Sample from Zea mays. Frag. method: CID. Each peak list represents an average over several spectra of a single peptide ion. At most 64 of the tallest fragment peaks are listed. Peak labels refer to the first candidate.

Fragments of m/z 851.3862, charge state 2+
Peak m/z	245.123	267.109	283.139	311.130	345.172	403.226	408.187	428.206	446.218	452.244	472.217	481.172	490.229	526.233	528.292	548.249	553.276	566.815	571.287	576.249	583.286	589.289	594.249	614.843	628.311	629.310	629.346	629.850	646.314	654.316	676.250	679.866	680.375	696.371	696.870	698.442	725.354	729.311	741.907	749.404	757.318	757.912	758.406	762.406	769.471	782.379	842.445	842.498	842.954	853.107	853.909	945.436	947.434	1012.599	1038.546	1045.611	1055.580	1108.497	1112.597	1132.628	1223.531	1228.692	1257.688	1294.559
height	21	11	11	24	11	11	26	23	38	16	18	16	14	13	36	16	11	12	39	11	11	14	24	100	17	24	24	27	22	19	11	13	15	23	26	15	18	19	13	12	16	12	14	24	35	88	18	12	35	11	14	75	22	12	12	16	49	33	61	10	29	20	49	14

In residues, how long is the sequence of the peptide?
15 residues in total.

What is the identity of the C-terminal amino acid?
Lysine, K.

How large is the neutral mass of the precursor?
Result 1700.758 Da; calc: (m/z − 1.00728) × 2.

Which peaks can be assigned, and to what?
b(2) 245.123; b(3) 408.187; y(4) 452.244; MYAD internal 481.172; b(5)-H2O 576.249; y(5) 583.286; b(5) 594.249; y(6) 654.316; y(7) 725.354; y(13)++ 729.311; b(6) 757.318; y(8) 782.379; y(9) 945.436; y(10) 1108.497; y(11) 1223.531; y(12) 1294.559

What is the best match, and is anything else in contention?
IMYADYYGAAMSFAK
Certainty: 99%
Other contenders: nothing close

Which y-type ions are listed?
y4, y5, y6, y7, y8, y9, y10, y11, y12 and y13.

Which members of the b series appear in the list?
b2, b3, b5 and b6.

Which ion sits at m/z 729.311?
m/z 729.311 represents y(13)++, namely the last 13 residues (YADYYGAAMSFAK), charge 2+.